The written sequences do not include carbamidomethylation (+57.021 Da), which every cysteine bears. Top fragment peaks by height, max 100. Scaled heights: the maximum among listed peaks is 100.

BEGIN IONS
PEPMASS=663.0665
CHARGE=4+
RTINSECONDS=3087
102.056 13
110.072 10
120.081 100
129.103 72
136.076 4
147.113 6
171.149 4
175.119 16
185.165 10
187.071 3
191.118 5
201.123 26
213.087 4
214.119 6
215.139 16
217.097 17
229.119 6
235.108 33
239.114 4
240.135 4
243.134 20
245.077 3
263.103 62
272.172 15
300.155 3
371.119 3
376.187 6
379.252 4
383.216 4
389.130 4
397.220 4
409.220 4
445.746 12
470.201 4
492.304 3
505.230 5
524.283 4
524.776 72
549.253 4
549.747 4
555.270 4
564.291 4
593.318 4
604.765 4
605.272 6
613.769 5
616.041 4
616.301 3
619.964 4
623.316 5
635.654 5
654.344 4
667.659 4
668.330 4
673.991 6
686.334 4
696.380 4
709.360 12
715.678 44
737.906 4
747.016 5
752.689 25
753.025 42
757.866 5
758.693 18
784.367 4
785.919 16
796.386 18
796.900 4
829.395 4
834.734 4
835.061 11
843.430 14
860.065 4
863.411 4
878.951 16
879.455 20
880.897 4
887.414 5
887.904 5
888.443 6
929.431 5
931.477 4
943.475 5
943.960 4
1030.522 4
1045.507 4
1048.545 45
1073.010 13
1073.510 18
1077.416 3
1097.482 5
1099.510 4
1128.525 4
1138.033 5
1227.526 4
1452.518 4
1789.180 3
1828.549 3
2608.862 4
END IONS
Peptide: FDIEGSDEADGSKHLPGESKFQQK
Confidence: 99%
Also possible: n/a
Mods: none; Backbone bonds with an ion: 12 of 23; Protein match: Retinoblastoma-associated protein (RB1, P06400); Protein positions: 877-900; Observed mass: 2648.237 Da; Order not shown by the fragments: G5-S6, G11-L15, P16-E18, S19-Q23
Peak assignments:
120.081	imm F
524.776	y9^2+
129.103	y1-H2O
263.103	b2
1048.545	y9
715.678	y20^3+
235.108	a2
201.123	DI-CO internal
243.134	IE internal
879.455	y16^2+ isotope
1073.510	y20^2+ isotope
758.693	y21^3+
796.386	y22^3+
878.951	y16^2+
215.139	IE-CO internal
785.919	y14^2+
843.430	y15^2+
102.056	imm E
1073.010	y20^2+
835.061	b23^3+
110.072	imm H
147.113	y1
376.187	b3
229.119	DI internal
943.475	y17^2+
505.230	b4
389.130	EGSD internal
834.734	y23^3+
524.283	y14^3+
667.659	y18^3+
383.216	y6^2+
1128.525	y21-H2O^2+
1030.522	y9-H2O
245.077	DE internal
300.155	IEG internal
187.071	EG internal

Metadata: Species of origin: Homo sapiens. Conditions of this sample: strain: K562; material: cytoplasmic fraction; extract: total protein; method: nanoLC-MS/MS Q Exactive Plus, data-dependent. Digestion: trypsin. Dissociation method: HCD.